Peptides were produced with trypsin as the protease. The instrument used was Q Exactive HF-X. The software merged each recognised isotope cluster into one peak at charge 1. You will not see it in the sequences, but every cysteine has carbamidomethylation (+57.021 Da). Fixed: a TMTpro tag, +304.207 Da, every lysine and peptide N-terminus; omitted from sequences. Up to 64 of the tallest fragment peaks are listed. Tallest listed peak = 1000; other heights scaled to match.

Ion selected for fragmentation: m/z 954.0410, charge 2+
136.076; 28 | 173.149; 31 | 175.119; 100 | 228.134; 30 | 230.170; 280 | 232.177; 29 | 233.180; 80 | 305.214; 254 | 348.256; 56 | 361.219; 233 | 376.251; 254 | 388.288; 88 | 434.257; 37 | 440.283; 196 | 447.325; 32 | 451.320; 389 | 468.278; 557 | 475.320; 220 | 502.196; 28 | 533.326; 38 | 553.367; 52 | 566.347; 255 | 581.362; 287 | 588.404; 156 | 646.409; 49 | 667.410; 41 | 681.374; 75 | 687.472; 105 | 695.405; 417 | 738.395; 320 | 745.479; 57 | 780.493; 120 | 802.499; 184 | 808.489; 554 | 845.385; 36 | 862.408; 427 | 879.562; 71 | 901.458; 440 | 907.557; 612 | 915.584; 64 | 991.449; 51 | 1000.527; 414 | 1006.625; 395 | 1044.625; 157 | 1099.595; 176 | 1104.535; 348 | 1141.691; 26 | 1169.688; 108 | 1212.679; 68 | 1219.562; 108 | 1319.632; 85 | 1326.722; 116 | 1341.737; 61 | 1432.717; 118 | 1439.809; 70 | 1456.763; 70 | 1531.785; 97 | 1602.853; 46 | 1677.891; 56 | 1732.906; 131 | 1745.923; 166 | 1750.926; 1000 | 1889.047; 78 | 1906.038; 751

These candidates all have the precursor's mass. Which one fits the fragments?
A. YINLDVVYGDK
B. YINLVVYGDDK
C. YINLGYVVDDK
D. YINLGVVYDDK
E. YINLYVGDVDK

The answer is B. Series b and y, matched ions: 12 for A, 19 for B, 13 for C, 13 for D and 12 for E.

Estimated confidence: high, 99%
Marked peaks:
b5: 907.56
b1: 468.28
b4: 808.49
y5: 901.46
b3: 695.41
y6: 1000.53
b6: 1006.63
y1: 451.32
y4: 738.40
b2: 581.36
y2: 566.35
cleaved tag: 305.21
a1: 440.28
y7: 1099.60
a4: 780.49
y9: 1326.72
b7: 1169.69
y3: 681.37
a5: 879.56
b10: 1456.76
y10: 1439.81
y8: 1212.68
b9: 1341.74
a2: 553.37
a3: 667.41
internal IN: 228.13
imm(Y): 136.08
a7: 1141.69